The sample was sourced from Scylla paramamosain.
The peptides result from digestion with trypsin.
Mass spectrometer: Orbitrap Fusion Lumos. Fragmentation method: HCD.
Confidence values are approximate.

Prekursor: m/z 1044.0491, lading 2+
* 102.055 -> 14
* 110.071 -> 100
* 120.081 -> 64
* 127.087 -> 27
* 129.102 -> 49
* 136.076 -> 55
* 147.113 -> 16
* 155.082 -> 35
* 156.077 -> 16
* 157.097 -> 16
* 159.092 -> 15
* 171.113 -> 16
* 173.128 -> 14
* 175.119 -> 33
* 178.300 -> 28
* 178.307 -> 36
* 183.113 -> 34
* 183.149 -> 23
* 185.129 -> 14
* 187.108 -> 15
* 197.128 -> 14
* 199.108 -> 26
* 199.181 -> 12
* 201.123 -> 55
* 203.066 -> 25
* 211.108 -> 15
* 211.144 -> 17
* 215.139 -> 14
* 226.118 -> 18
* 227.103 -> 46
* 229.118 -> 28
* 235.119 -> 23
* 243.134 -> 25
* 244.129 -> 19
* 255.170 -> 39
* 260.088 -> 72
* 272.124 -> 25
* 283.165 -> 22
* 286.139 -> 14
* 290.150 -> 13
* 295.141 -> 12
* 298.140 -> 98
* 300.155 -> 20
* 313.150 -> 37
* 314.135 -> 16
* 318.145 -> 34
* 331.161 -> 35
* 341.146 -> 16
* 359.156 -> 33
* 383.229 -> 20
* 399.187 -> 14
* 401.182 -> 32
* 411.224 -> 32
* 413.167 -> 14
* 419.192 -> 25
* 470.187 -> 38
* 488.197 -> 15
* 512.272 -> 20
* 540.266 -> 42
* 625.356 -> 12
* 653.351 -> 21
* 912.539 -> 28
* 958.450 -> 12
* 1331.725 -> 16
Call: EVSDGVVAPGYTPEALELLK
Estimated confidence: 0.60
Measured neutral mass: 2086.084 Da
Peak assignments: 298.140: b3-H2O, 260.088: internal-SDG, 201.123: a2, 136.076: imm(Y), 129.102: y1-H2O, 540.266: internal-PEALE, 470.187: b5-H2O, 318.145: internal-PGY, 359.156: internal-VSDG, 411.224: internal-PEAL, 912.539: y8, 229.118: b2, 272.124: internal-DGV, 419.192: internal-PGYT, 653.351: internal-PEALEL, 226.118: internal-APG, 147.113: y1, 211.108: b2-H2O, 488.197: b5, 399.187: internal-TPEA, 102.055: a1, 413.167: b4-H2O